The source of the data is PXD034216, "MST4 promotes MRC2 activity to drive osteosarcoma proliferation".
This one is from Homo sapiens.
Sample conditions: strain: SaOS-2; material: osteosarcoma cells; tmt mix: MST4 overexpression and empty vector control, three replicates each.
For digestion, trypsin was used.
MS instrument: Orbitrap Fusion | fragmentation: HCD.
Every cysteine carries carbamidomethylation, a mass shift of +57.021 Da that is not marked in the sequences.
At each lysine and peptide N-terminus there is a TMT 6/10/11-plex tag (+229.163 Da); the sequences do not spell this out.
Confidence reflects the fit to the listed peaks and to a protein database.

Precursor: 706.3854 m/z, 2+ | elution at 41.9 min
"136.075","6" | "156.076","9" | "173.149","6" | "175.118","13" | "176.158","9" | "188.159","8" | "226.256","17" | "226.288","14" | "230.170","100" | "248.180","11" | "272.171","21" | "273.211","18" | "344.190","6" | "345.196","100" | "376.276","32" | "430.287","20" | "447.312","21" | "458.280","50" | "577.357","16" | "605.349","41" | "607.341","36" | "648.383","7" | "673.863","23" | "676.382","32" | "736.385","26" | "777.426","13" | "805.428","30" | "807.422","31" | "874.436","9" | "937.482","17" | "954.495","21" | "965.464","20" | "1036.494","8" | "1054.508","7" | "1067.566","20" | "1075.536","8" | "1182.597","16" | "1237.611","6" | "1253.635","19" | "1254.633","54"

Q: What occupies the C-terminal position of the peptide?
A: Lysine (K)

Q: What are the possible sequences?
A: DLFAECAK (confident, 99%)

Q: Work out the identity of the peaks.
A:
mz,ion
230.170,cleaved tag
345.196,b1
376.276,y1
430.287,a2
447.312,y2
458.280,b2
577.357,a3
605.349,b3
607.341,y3
676.382,b4
736.385,y4
805.428,b5
807.422,y5
954.495,y6
965.464,b6
1036.494,b7
1067.566,y7

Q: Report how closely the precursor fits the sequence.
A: The deviation from the calculated m/z of 706.3864 is -1.4 ppm.